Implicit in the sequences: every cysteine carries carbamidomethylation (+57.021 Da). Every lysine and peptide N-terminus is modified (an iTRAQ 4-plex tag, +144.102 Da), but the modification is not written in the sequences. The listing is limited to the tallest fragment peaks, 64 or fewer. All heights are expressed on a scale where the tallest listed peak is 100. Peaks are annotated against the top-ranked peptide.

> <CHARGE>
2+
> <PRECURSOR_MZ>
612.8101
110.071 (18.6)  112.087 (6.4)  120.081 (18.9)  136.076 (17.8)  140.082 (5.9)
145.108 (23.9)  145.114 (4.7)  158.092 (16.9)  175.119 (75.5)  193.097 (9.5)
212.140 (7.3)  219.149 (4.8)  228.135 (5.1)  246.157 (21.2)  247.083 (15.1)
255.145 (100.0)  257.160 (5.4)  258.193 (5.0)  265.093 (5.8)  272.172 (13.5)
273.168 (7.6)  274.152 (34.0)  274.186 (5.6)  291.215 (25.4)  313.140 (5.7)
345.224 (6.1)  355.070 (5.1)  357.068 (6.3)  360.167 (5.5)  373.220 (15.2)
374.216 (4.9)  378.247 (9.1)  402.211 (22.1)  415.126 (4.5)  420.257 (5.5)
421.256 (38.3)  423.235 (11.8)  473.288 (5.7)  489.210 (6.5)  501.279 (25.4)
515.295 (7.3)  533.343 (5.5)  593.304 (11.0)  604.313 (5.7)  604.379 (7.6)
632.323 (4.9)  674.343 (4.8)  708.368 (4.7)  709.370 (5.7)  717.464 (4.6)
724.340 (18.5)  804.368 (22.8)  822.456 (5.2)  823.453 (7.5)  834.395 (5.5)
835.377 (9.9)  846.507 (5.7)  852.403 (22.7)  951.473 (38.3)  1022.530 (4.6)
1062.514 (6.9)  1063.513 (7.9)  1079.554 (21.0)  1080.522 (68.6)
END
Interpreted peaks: 175.119: y1 +R, 274.186: y2 +V, 421.256: y3 +F, 593.304: y5 +GD, 724.340: y6 +M, 852.403: y7 +Q, 951.473: y8 +V, 274.152: b1 +E, 373.220: b2 +V, 501.279: b3 +Q, 632.323: b4 +M, 804.368: b6 +GD, 158.092: y1-NH3, 257.160: y2-NH3, 834.395: y7-H2O, 835.377: y7-NH3, 246.157: a1, 345.224: a2, 473.288: a3, 228.135: internal VQ, 112.087: R-NH3 immonium, 120.081: F immonium, 145.108: cleaved tag
Shortlist:
  EVQMGDFVR - 99%
Theoretical neutral mass: 1223.6090 Da | Error: -2.8 ppm | Explained intensity: 47% | Backbone bonds with an ion: 7 of 8 | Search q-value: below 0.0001 | Source protein: Peptidyl-prolyl cis-trans isomerase FKBP10 (Fkbp10, Q61576) | Position in protein: 57-65 | Measured neutral mass: 1223.606 Da | Residues the ladder does not order: G5-D6

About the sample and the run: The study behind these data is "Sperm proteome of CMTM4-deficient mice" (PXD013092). The sample originates from Mus musculus. Sample conditions: material: sperm; itraq mix: Cmtm4 knockout and wild type. Cleaved with trypsin. The experiment used Q Exactive as its mass spectrometer.